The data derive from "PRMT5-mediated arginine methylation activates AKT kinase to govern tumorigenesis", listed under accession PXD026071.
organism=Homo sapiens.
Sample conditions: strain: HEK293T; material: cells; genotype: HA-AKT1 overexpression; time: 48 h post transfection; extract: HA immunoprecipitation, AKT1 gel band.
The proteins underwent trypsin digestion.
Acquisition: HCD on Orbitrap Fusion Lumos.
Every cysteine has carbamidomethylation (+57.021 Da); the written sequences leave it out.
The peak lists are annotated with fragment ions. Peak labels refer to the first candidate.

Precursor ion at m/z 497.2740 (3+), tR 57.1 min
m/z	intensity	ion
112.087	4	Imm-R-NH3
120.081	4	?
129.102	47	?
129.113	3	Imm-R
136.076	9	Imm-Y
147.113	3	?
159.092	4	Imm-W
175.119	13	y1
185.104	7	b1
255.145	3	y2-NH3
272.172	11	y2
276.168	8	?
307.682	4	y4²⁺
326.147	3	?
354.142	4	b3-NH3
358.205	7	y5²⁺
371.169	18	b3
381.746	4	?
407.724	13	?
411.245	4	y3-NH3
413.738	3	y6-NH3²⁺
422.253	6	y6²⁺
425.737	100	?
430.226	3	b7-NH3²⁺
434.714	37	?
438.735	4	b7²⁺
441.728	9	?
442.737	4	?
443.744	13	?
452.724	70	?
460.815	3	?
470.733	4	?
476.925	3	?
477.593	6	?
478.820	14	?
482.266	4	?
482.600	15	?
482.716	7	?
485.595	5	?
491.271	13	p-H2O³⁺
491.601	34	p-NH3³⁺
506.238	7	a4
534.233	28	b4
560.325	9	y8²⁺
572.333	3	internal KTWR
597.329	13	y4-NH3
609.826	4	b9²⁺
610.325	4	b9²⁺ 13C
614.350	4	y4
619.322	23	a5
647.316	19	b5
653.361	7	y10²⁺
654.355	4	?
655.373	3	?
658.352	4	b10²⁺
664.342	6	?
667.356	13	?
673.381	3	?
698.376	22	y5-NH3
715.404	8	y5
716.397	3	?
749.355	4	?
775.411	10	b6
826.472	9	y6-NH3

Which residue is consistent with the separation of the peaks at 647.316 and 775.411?
Between the peaks lies a gap of 128.095, matching lysine (K), for which the residue mass is 128.095.

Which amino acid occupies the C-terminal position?
It is arginine (R).

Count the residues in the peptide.
A total of 11 residues.

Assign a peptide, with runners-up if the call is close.
(+27.99)-RGEYIKTWRPR
Est. probability: 0.85
Competing matches: something unlisted (0.15)

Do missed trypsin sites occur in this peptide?
2 in total, after R1 and K6.